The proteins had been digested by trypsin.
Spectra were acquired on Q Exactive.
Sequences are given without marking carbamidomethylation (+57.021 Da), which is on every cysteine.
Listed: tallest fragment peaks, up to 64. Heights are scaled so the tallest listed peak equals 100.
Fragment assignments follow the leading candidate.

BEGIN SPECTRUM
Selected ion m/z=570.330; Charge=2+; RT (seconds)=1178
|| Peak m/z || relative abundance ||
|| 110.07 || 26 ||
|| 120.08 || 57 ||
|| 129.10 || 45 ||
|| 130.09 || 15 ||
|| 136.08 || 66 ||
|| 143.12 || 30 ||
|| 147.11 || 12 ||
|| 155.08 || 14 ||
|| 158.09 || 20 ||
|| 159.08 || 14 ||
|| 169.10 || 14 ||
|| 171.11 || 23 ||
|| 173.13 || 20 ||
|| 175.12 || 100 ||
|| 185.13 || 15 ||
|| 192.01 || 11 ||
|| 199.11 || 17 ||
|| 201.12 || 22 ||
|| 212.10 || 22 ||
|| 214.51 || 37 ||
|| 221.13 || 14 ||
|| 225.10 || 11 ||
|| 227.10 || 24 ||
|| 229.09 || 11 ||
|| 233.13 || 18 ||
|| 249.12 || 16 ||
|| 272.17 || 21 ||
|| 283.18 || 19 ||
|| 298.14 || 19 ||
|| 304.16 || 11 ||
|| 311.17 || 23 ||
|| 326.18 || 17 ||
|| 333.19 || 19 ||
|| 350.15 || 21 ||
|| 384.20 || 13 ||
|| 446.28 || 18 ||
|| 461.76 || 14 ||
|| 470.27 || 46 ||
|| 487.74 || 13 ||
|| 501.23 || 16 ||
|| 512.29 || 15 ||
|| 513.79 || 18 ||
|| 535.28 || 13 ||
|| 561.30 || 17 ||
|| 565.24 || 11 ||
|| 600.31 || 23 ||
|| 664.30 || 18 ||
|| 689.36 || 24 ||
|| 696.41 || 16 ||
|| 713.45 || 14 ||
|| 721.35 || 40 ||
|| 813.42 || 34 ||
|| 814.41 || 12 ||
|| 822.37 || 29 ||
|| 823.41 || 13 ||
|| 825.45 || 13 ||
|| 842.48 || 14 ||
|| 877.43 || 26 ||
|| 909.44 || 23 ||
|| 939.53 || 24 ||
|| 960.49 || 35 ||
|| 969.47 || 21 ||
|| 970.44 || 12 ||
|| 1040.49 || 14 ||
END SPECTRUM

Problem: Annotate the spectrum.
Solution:
* 158.09 = y1-NH3+
* 173.13 = a2+
* 175.12 = y1+
* 201.12 = b2+
* 272.17 = y2+
* 298.14 = int. PEA
* 461.76 = y8-NH3++
* 470.27 = y8++
* 512.29 = y4-NH3+
* 513.79 = y9++
* 696.41 = y6-NH3+
* 713.45 = y6+
* 825.45 = y7-NH3+
* 842.48 = y7+
* 939.53 = y8+

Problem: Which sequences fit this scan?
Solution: LSPEAITRPR - 0.99

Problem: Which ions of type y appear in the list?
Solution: y1, y2, y6, y7, y8 and y9.